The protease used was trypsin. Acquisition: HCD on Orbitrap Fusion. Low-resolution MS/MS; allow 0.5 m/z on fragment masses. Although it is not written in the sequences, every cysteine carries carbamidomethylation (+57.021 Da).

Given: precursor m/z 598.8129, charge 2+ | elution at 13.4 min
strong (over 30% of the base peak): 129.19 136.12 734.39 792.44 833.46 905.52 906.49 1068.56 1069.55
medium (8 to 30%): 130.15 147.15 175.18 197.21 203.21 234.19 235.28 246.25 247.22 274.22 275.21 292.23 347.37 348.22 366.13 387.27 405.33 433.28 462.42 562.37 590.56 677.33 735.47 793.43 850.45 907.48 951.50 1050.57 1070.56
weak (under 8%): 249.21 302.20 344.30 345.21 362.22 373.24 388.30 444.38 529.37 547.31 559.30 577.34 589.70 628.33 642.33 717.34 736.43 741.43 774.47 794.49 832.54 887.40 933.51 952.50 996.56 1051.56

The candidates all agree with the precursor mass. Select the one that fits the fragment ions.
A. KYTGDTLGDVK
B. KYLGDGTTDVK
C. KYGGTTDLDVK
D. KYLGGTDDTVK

D
The b and y ion matches total 7 for A, 12 for B, 10 for C and 14 for D.

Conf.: confident, 99%
Fragment ions: y1-H2O 129.19; Y immonium 136.12; y1 147.15; y2 246.25; b2-H2O 274.22; b2-NH3 275.21; b2 292.23; y3 347.37; b3-H2O 387.27; b3 405.33; y4 or b4 462.42; y5-H2O 559.30; y5 577.34; y7 or b7 735.47; y8-H2O 774.47; y8 792.44; y8 M+1 793.43; b8-H2O 832.54; b8-NH3 833.46; b8 850.45; y9 905.52; y9 M+1 906.49; b9-H2O 933.51; b9 951.50; b9 M+1 952.50; b10 1050.57; y10 1068.56; y10 M+1 1069.55